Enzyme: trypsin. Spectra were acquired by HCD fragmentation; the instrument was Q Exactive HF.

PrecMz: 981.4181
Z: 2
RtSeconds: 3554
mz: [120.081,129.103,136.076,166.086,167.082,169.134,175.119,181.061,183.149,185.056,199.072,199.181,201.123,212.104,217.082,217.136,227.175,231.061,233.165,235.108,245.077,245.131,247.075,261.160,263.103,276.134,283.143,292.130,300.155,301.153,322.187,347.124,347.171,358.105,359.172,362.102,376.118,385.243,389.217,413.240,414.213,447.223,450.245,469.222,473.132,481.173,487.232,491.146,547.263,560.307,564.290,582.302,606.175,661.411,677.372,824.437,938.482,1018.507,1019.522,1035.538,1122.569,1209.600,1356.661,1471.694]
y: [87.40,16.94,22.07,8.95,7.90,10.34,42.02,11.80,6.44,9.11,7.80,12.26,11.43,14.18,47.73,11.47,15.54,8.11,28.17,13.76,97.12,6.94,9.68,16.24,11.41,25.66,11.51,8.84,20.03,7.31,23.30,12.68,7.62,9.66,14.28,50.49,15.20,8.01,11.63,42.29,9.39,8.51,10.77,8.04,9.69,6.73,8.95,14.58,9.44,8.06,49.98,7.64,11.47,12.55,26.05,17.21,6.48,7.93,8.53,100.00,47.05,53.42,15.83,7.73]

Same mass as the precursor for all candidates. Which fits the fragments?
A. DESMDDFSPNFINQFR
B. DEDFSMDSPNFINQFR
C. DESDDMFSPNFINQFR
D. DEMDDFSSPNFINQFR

Answer: D
The matched b and y ions number 10 for A, 10 for B, 10 for C and 16 for D.

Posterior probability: 0.99
Peak identities:
| m/z | ion |
|---|---|
| 120.081 | Imm-F |
| 175.119 | y1 |
| 212.104 | internal PN |
| 217.082 | a2 |
| 231.061 | internal DD |
| 233.165 | internal FI-CO |
| 235.108 | internal FS |
| 245.077 | b2 |
| 247.075 | internal MD |
| 261.160 | internal FI |
| 263.103 | internal DF |
| 276.134 | internal QF |
| 322.187 | y2 |
| 358.105 | b3-H2O |
| 359.172 | internal PNF |
| 362.102 | internal MDD |
| 376.118 | b3 |
| 450.245 | y3 |
| 473.132 | b4-H2O |
| 491.146 | b4 |
| 547.263 | y4-NH3 |
| 564.290 | y4 |
| 606.175 | b5 |
| 677.372 | y5 |
| 824.437 | y6 |
| 938.482 | y7 |
| 1018.507 | y8-NH3 |
| 1035.538 | y8 |
| 1122.569 | y9 |
| 1209.600 | y10 |
| 1356.661 | y11 |
| 1471.694 | y12 |